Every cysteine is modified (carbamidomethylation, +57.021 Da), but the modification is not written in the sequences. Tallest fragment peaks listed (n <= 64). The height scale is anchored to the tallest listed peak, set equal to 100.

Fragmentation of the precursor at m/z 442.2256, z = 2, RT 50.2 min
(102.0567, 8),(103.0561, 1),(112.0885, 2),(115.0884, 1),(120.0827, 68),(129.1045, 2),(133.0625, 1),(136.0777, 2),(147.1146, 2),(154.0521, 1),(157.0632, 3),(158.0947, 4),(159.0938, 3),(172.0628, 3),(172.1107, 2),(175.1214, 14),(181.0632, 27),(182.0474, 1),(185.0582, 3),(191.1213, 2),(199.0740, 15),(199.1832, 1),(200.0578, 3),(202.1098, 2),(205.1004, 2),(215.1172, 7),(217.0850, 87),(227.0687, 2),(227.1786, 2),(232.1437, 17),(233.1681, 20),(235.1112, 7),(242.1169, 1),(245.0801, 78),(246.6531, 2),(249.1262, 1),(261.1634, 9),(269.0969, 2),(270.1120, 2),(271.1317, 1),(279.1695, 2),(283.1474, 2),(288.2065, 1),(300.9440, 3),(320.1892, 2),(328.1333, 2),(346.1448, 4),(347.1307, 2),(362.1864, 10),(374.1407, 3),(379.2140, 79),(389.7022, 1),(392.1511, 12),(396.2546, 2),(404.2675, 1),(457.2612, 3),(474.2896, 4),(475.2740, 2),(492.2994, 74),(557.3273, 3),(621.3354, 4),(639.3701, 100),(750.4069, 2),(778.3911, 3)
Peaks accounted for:
mz,ion
639.3701,y5
217.0850,a2
379.2140,y3
245.0801,b2
492.2994,y4
120.0827,immonium F
233.1681,int FL-CO
232.1437,y2
175.1214,y1
392.1511,b3
362.1864,y3-NH3
261.1634,int FL
102.0567,immonium E
215.1172,y2-NH3
474.2896,y4-H2O
158.0947,y1-NH3
374.1407,b3-H2O
475.2740,y4-NH3
246.6531,y4 2+
205.1004,int FG
112.0885,immonium R-NH3
227.0687,b2-H2O
750.4069,y6-H2O
320.1892,y5 2+
Hits:
1) DEFLFGR, near certain, 99%
Molecular formula: C41H58N10O12
Monoisotopic mass: 882.4236 Da
Error: +14.8 ppm
Intensity explained: 83%
Bond coverage: 5 of 6
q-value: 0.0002
Measured neutral mass: 882.437 Da

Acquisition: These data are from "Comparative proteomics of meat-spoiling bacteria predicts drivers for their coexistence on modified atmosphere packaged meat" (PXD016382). Conditions of this sample: material: bacterial cells; medium: meat simulation medium; time: exponential growth phase. The protein sample was treated with trypsin for digestion. The instrument was Q Exactive HF-X, and the fragmentation method was HCD.